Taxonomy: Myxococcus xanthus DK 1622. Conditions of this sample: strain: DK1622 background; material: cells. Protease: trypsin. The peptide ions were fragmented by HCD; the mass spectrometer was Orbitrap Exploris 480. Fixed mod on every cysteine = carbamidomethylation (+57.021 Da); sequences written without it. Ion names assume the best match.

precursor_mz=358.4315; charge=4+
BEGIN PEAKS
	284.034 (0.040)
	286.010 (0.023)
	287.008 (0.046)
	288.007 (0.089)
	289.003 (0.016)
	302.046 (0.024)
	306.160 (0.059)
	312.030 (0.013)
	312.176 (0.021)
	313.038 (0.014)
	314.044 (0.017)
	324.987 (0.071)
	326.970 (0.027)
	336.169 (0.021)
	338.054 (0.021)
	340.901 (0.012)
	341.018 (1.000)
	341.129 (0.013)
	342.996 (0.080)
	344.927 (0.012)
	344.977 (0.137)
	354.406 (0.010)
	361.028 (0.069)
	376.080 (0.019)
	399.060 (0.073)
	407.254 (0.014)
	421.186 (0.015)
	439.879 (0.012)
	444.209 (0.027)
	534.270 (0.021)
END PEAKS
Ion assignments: 306.160 y2 +MR | 421.186 y3 +D | 534.270 y4 +I | 336.169 y5 2+ +H | 444.209 y7 2+ +SE | 439.879 y11 3+
ID: LKNSTSEHIDMR (very likely)
Mods: none
Molecular formula: C58H99N19O21S
Explained intensity: 8%
Bond coverage: 6 of 11
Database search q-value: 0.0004
Source protein: Penicillin-binding protein activator LpoB (MXAN_5684, Q1D0K1)
Position in protein: 82-93
Measured neutral mass: 1429.697 Da
Order taken from the database: K2-T5, S6-E7, M11-R12